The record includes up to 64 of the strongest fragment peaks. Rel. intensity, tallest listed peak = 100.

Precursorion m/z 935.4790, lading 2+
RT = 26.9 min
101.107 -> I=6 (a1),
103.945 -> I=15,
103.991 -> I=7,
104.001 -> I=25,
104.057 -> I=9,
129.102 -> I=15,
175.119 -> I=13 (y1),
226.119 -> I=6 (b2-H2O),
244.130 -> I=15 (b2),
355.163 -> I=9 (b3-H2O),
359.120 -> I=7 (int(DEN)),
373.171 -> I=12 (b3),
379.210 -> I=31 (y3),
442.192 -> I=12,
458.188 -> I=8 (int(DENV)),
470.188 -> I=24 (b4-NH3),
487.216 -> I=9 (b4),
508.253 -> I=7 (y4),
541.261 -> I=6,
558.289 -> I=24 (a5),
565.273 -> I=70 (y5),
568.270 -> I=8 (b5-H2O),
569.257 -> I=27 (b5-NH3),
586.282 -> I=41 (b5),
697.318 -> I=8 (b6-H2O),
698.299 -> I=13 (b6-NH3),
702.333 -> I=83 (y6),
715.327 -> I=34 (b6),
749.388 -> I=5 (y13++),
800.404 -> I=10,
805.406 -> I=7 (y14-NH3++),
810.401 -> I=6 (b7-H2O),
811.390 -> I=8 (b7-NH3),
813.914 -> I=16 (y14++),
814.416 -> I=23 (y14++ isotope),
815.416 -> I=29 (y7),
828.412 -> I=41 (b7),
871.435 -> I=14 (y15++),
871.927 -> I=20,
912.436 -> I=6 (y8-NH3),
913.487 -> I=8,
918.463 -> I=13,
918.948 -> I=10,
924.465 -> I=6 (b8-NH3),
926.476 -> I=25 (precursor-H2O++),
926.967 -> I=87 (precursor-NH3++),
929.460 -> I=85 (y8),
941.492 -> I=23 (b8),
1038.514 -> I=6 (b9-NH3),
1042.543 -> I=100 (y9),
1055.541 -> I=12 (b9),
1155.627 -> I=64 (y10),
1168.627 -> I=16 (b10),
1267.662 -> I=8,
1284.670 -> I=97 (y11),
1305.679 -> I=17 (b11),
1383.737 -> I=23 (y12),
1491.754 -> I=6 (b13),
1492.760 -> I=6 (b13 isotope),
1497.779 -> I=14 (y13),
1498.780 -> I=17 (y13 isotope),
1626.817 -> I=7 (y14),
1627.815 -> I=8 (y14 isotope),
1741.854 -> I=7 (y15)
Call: KDENVEILNIHGEGFR (confident, 99%)
Molecular formula: C81H128N24O27; Calculated monoisotopic mass: 1868.9381 Da; Error: +2.9 ppm; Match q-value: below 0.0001; Source protein: Two component transcriptional regulator, winged helix family (Celly_3283, F0RF83); Location: 214-229; Taxon: Cellulophaga lytica; Observed mass: 1868.943 Da

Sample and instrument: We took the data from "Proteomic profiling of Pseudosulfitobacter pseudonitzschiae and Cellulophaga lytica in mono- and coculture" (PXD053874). Species listed for the study: Cellulophaga lytica and Pseudosulfitobacter pseudonitzschiae. Recorded for this sample: material: cells from agar colonies; medium: RMAR agar (1.2% agar). enzyme=trypsin. Tandem mass spectra were obtained on Orbitrap Exploris 480 by means of HCD fragmentation.